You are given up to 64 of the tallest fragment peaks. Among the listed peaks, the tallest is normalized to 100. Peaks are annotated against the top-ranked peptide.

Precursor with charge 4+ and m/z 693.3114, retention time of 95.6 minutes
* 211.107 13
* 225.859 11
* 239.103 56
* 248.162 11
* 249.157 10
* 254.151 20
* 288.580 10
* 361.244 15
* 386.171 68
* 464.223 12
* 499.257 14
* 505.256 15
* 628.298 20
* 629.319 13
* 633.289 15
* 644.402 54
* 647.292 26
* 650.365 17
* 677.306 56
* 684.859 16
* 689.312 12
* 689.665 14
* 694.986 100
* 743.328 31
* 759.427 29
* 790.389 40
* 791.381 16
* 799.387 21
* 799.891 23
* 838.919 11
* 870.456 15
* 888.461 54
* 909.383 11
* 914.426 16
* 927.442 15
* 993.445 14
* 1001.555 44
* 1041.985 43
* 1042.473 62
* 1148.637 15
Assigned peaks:
505.256	y4
677.306	y6 +GD
790.389	y7 +L
927.442	y8 +H
464.223	y8^2+
799.387	y13^2+
914.426	y15^2+ +DD
993.445	y17^2+ +GT
1041.985	y18^2+ +P
694.986	y18^3+
799.891	y13^2+ isotope
Match: EGIESGDPGTDDGRFYFHLGDAMQR
Conf.: 0.90
Lower-ranked matches: -
Chemical formula: C118H172N34O42S | Precursor error: +2.7 ppm | Intensity explained: 34% | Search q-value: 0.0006 | Source protein: Aspartyl/asparaginyl beta-hydroxylase (Asph, Q8BSY0) | Position in protein: 496-520 | Taxon: Mus musculus | Neutral mass: 2769.216 Da | Residues the ladder does not order: E1-D7, G9-T10, G13-F17, G20-D21, A22-R25

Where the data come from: Origin (species): Mus musculus. Proteins were digested with trypsin. The spectra come from Orbitrap Exploris 480, and fragmentation was by HCD.